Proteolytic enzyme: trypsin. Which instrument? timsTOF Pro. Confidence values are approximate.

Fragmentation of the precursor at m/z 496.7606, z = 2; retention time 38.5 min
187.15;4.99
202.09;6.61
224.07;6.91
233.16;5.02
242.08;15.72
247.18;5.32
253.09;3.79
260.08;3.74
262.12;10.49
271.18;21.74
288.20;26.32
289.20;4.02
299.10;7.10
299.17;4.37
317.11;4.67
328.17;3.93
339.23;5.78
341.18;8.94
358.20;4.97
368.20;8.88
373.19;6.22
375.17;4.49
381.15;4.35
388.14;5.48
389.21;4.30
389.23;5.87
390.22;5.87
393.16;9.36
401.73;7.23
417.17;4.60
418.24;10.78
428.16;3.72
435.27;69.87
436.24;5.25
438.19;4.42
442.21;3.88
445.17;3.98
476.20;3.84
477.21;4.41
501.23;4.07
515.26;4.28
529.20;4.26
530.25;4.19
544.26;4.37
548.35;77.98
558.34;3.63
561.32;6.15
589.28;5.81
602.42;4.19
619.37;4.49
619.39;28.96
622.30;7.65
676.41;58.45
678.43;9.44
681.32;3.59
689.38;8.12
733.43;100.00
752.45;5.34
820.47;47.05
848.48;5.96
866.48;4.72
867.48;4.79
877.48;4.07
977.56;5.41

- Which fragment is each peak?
  288.20 (y2 +LR), 435.27 (y3 +F), 548.35 (y4 +L), 619.39 (y5 +A), 676.41 (y6 +G), 733.43 (y7 +G), 820.47 (y8 +S), 260.08 (b3 +GDS), 317.11 (b4 +G), 445.17 (b6 +GA), 271.18 (y2-17), 418.24 (y3-17), 401.73 (y8-18^2+), 242.08 (b3-18), 299.10 (b4-18), 417.17 (a6), 299.17 (int. GGAL)

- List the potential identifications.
  GDSGGALFLR - very high, 99%